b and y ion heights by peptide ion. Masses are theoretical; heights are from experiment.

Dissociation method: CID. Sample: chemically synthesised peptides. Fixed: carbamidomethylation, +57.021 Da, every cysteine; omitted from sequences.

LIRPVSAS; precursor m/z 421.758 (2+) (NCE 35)
#1 (177.087 7) y2
#2 (227.175 14) b2
#3 (264.119 7) y3
#4 (369.237 100) b7++
#5 (383.277 33) b3
#6 (460.240 30) y5
#7 (579.398 23) b5
#8 (616.341 44) y6
#9 (666.430 26) b6
#10 (737.467 70) b7

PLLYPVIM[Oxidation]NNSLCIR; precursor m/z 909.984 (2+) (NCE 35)
#1 (324.228 12) b3
#2 (448.234 4) y3
#3 (487.292 15) b4
#4 (561.318 2) y4
#5 (584.344 1) b5
#6 (648.350 3) y5
#7 (666.842 23) y11++
#8 (683.413 4) b6
#9 (748.373 23) y12++
#10 (762.393 3) y6
#11 (796.497 6) b7
#12 (804.915 4) y13++
#13 (876.436 7) y7
#14 (943.532 2) b8
#15 (1023.471 12) y8
#16 (1136.555 10) y9
#17 (1171.618 2) b10
#18 (1235.624 4) y10
#19 (1258.650 1) b11
#20 (1332.676 100) y11
#21 (1371.734 3) b12
#22 (1495.740 12) y12
#23 (1608.824 2) y13
#24 (1644.849 2) b14

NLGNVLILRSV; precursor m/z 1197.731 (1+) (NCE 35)
#1 (361.219 2) y3
#2 (399.199 4) b4
#3 (474.303 9) y4
#4 (498.267 18) b5
#5 (587.388 3) y5
#6 (611.351 16) b6
#7 (700.472 14) y6
#8 (724.435 13) b7
#9 (799.540 11) y7
#10 (837.519 10) b8
#11 (913.583 3) y8
#12 (970.604 20) y9
#13 (993.620 100) b9
#14 (1080.652 31) b10
#15 (1083.688 24) y10